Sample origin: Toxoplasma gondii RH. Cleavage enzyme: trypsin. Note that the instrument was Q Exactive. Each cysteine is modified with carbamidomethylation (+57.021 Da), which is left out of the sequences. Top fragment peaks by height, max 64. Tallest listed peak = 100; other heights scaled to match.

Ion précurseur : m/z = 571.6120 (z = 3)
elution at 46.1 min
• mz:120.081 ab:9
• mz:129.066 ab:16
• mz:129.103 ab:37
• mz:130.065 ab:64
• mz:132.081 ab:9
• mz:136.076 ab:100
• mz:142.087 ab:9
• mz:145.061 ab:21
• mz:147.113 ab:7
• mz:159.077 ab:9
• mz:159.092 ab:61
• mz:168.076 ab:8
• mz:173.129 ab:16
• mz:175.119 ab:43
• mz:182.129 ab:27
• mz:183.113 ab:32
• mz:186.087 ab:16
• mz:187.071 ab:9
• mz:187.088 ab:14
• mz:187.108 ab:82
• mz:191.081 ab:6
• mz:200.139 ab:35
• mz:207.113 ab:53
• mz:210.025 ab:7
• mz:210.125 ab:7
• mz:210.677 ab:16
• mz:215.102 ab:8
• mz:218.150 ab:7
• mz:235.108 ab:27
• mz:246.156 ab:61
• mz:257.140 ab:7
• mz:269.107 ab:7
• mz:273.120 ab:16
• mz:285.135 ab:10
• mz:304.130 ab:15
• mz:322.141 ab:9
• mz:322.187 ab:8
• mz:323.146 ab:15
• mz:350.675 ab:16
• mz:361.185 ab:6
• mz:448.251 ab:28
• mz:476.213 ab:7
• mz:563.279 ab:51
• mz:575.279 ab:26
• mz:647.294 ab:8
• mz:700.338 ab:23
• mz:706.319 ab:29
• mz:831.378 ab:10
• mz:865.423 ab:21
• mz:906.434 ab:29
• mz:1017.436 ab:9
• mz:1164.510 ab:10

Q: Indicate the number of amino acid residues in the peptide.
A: A total of 15 residues.

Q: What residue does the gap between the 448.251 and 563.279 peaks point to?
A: Gap: 115.028 | Match: aspartate (D) | Residue mass: 115.027

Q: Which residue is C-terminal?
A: R, that is, arginine.

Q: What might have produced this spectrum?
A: QVAIHFADMHDTATR (confidence 99%)

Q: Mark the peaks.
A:
- 563.279: y5
- 175.119: y1
- 200.139: a2
- 448.251: y4
- 700.338: y6
- 865.423: b8-NH3
- 350.675: y6(2+)
- 831.378: y7
- 1164.510: y10
- 1017.436: y9
- 120.081: Imm-F
- 322.187: int AIH
- 210.125: b2-H2O

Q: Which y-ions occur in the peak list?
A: y1, y4, y5, y6, y7, y9 and y10.

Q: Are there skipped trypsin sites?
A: Zero missed sites.

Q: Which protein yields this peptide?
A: Acetyl-coA carboxylase (BN1205_071180, V4YZX5), residues 3214 to 3228.

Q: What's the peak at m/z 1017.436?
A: m/z 1017.436 represents y9, namely the last 9 residues (ADMHDTATR), charge 1+.